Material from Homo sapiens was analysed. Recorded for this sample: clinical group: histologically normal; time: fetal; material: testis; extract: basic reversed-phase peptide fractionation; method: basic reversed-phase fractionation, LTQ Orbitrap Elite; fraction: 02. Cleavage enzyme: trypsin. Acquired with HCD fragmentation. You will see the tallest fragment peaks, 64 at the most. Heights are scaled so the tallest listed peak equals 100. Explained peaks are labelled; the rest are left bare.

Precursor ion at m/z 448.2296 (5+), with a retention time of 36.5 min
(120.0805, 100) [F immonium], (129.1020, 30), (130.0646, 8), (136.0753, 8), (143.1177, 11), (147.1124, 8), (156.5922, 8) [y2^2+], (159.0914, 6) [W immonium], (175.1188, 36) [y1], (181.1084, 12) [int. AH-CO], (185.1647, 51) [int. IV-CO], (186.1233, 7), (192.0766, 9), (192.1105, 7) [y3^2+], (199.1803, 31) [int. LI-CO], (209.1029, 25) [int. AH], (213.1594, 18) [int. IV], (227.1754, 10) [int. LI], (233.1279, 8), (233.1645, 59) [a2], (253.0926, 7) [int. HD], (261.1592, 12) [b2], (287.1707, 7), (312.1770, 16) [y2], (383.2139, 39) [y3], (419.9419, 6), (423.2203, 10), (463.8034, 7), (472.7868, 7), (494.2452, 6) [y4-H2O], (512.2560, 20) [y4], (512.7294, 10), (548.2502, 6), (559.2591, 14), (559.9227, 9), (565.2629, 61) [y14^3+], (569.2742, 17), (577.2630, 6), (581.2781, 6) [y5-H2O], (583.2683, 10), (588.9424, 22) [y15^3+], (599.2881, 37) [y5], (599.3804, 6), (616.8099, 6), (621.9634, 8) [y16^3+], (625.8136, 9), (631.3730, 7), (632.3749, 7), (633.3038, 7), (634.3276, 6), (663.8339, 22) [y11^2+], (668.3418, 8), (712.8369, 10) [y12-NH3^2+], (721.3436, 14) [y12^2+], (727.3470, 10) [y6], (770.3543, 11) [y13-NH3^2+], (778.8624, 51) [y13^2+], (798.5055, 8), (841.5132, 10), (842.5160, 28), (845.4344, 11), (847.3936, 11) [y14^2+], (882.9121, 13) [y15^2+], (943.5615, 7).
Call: FLIVAHDDGRWSLQSEAHR, 0.99
PTMs: none
Chemical formula: C99H149N31O29
Precursor error: -1.0 ppm
Explained intensity: 70%
Cleavages seen: 13 of 18
Protein: Fascin (FSCN1, Q16658)
Organism: Homo sapiens
Neutral mass: 2236.112 Da